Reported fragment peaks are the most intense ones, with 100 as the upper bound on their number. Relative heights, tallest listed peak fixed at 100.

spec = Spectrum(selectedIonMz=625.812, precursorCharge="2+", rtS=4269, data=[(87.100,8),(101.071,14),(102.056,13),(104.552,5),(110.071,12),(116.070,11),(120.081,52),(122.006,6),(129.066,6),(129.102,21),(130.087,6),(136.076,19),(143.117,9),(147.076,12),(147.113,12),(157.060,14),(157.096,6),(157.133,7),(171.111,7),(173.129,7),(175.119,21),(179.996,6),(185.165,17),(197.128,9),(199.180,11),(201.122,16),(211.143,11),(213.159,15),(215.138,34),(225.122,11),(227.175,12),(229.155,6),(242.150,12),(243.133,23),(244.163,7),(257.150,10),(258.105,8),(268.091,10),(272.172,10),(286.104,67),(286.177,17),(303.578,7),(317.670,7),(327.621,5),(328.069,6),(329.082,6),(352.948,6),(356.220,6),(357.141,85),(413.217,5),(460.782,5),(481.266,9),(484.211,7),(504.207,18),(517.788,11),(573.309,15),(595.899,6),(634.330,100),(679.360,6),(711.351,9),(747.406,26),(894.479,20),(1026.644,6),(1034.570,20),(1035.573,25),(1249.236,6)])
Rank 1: [+27.9949]-QEAFIPFSAGR
Conf.: 90%
Chemical formula: C57H83N15O17; Calculated monoisotopic mass: 1249.6091 Da; Intensity explained: 47%; Observed mass: 1249.609 Da; Order not shown by the fragments: P6-G10
Interpreted peaks: 175.119 [y1], 634.330 [y6], 317.670 [y6++], 747.406 [y7], 894.479 [y8], 157.060 [b1], 286.104 [b2], 357.141 [b3], 504.207 [b4], 268.091 [b2-H2O], 129.066 [a1], 258.105 [a2], 211.143 [int(IP)], 101.071 [Q immonium], 102.056 [E immonium], 120.081 [F immonium]

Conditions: The specimen is from Bos taurus. Sample details: strain: German Holstein; material: kidney cortex and medulla; medium: total mixed ration, 15% crude protein. The proteins were cleaved with trypsin. The experiment used Q Exactive HF as its mass spectrometer.